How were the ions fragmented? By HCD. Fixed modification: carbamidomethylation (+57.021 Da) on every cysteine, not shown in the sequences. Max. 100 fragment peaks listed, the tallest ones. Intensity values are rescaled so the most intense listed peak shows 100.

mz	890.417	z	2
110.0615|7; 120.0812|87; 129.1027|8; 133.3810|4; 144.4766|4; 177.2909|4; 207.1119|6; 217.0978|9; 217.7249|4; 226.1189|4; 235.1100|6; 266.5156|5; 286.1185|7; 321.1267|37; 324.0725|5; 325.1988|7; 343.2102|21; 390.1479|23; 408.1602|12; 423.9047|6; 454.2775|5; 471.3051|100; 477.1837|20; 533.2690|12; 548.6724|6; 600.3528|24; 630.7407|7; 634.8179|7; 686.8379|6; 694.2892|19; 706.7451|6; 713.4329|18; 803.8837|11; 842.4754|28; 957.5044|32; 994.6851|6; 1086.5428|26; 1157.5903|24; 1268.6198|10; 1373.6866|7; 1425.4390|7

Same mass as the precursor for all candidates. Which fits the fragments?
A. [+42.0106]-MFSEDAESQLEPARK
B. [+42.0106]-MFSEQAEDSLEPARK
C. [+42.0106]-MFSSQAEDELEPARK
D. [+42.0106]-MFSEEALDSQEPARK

C fits best.

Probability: 99%
Fragment matches:
* 120.0812 = imm. F
* 129.1027 = y1-H2O
* 207.1119 = int. FS-CO
* 217.0978 = int. FS-H2O
* 235.1100 = int. FS
* 321.1267 = b2
* 325.1988 = int. PAR
* 390.1479 = b3-H2O
* 408.1602 = b3
* 454.2775 = y4-NH3
* 471.3051 = y4
* 477.1837 = b4-H2O
* 600.3528 = y5
* 634.8179 = y11-NH3++
* 686.8379 = y12++
* 694.2892 = b6
* 713.4329 = y6
* 803.8837 = y14++
* 842.4754 = y7
* 957.5044 = y8
* 1086.5428 = y9
* 1157.5903 = y10
* 1268.6198 = y11-NH3